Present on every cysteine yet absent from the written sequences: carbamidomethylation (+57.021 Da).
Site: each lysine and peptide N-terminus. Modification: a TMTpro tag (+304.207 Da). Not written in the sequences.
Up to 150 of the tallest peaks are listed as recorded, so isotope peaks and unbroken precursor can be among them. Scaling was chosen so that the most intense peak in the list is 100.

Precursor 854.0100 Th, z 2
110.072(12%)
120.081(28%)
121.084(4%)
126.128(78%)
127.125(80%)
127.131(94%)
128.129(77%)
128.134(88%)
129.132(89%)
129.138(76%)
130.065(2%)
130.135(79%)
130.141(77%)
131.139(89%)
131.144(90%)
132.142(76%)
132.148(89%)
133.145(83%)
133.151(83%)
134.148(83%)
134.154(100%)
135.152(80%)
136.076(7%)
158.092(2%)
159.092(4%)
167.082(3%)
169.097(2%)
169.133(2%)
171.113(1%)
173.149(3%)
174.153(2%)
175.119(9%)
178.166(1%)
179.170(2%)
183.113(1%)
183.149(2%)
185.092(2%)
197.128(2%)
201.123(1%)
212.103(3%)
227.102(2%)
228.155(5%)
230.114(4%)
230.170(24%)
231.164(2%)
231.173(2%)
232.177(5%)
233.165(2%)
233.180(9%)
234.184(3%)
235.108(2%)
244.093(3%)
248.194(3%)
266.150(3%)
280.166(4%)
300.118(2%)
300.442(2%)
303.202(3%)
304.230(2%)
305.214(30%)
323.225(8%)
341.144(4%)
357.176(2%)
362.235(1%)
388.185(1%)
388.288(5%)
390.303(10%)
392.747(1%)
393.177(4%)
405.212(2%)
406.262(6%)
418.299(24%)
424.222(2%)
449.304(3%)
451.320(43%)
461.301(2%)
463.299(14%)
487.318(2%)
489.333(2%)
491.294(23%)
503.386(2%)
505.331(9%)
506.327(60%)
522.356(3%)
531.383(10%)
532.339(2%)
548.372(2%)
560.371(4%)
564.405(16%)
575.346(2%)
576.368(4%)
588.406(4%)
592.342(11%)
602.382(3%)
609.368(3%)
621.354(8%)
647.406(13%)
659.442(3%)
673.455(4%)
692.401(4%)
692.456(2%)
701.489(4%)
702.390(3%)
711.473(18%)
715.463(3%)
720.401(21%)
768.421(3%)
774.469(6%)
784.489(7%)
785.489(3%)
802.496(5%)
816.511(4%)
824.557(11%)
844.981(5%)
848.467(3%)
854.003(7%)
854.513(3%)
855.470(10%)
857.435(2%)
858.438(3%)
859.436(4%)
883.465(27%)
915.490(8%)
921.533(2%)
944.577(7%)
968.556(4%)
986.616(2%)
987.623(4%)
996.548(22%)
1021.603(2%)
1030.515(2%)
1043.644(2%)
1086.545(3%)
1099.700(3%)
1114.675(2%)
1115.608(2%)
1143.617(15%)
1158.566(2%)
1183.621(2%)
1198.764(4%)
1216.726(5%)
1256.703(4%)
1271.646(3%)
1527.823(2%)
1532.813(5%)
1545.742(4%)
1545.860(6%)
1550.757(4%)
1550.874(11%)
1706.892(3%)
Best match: WTQYLFIK (prob. 0.99)
Modified residues: only the fixed ones
Molecular formula: C72[13C]14H129N13[15N]4O18
Calculated monoisotopic mass: 1706.0053 Da
Precursor error: +0.1 ppm
Share of listed intensity explained: 79%
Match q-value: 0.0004
Protein: Leucine--tRNA ligase, mitochondrial (LARS2, Q15031)
Taxon: Homo sapiens
Precursor neutral mass: 1706.005 Da
Ion assignments:
451.320  y1
564.405  y2
711.473  y3
824.557  y4
987.623  y5
1216.726  y7
491.294  b1
592.342  b2
720.401  b3
883.465  b4
996.548  b5
1143.617  b6
1256.703  b7
702.390  b3-H2O
463.299  a1
692.401  a3
855.470  a4
968.556  a5
393.177  internal TQY
405.212  internal QYL
424.222  internal YLF
120.081  immonium F
136.076  immonium Y
159.092  immonium W
305.214  intact tag
126.128  reporter
127.125  reporter
127.131  reporter
128.129  reporter
128.134  reporter
129.132  reporter
129.138  reporter
130.135  reporter
130.141  reporter
131.139  reporter
131.144  reporter
132.142  reporter
132.148  reporter
133.145  reporter
133.151  reporter
134.148  reporter
134.154  reporter
135.152  reporter
121.084  immonium F 13C

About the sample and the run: Taxonomy: Homo sapiens. Digestion enzyme: trypsin. The mass spectrometer was Q Exactive HF-X. These are deconvoluted peaks, so an ion of higher charge, the precursor included, can appear at its 1+ m/z.